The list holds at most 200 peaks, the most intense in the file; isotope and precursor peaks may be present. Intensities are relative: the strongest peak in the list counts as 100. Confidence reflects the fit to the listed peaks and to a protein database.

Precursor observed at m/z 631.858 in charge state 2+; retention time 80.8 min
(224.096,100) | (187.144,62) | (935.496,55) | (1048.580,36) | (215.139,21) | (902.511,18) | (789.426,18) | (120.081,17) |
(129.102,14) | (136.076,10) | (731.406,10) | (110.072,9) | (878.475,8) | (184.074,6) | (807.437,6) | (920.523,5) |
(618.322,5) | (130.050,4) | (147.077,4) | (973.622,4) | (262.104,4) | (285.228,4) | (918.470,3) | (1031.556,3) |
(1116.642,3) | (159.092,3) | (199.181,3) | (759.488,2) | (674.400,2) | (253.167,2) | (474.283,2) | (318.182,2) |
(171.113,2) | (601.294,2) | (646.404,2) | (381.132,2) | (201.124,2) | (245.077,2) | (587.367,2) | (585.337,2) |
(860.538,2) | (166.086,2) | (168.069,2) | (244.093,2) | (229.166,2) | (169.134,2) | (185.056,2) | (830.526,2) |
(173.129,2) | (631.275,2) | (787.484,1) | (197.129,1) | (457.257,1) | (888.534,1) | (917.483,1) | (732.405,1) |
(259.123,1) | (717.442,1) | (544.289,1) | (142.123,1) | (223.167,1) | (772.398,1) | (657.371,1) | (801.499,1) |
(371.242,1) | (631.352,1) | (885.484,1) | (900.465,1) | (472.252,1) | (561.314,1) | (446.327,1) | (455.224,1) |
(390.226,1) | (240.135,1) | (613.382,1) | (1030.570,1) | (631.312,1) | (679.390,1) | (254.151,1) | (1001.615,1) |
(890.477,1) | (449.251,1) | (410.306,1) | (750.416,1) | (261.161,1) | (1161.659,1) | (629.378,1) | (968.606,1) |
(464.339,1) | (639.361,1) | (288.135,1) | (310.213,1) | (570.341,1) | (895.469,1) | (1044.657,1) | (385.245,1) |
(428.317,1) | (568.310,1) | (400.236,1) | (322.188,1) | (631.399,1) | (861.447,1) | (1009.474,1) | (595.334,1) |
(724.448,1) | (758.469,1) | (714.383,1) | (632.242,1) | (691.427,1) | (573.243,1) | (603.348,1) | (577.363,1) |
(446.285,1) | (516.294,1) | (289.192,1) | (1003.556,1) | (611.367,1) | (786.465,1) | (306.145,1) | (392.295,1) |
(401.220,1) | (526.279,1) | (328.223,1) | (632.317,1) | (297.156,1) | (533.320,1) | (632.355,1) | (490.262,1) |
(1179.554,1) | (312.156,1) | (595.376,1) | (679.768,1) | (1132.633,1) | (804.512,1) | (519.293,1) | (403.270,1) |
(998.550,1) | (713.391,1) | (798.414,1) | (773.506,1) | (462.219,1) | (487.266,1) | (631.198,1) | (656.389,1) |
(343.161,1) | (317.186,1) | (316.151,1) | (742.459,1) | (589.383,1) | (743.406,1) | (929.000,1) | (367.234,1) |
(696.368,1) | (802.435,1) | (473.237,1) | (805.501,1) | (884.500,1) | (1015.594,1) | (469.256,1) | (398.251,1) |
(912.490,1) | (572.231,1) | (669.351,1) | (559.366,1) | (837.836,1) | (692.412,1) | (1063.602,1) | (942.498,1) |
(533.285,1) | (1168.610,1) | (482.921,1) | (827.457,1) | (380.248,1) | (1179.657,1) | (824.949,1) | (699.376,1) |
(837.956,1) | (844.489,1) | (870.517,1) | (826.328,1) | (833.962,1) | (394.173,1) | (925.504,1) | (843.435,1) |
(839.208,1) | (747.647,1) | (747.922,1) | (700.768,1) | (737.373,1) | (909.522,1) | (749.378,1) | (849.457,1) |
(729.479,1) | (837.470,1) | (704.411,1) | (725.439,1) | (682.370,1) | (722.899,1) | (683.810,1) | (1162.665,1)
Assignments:
mz,ion
147.077,y1 +Q
262.104,y2 +D
462.219,y4 +SI
618.322,y5 +R
731.406,y6 +L
878.475,y7 +F
935.496,y8 +G
1048.580,y9 +I
1161.659,y10 +L
215.139,b2 +TL
328.223,b3 +I
385.245,b4 +G
801.499,b7 +FLR
888.534,b8 +S
1001.615,b9 +I
1116.642,b10 +D
130.050,y1-NH3
244.093,y2-H2O
245.077,y2-NH3
601.294,y5-NH3
713.391,y6-H2O
714.383,y6-NH3
861.447,y7-NH3
917.483,y8-H2O
918.470,y8-NH3
1030.570,y9-H2O
1031.556,y9-NH3
197.129,b2-H2O
310.213,b3-H2O
367.234,b4-H2O
870.517,b8-H2O
187.144,a2
773.506,a7
860.538,a8
973.622,a9
171.113,internal-IG
173.129,internal-SI-CO
201.124,internal-SI
261.161,internal-FL
316.151,internal-SID
318.182,internal-IGF
472.252,internal-RSID
474.283,internal-GFLR
120.081,immonium F
732.405,y6 13C
1162.665,y10 13C
ID: TLIGFLRSIDQ 99%
Mods: none
Chemical formula: C57H95N15O17
Calculated mass: 1261.7030 Da
Bonds covered: 10 of 10
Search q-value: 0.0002
Protein: U6 snRNA-associated Sm-like protein LSm1 (LSM1, O15116)
Protein positions: 27-37
Observed mass: 1261.701 Da
Order taken from the database: none

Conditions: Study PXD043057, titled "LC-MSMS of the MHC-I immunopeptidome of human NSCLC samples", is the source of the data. The sample derives from Homo sapiens. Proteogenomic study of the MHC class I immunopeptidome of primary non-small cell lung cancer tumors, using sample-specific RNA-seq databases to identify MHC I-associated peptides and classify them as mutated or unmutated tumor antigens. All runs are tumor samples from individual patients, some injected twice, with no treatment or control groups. Protease treatment was omitted before the peptides were measured. MS instrument: orbitrap.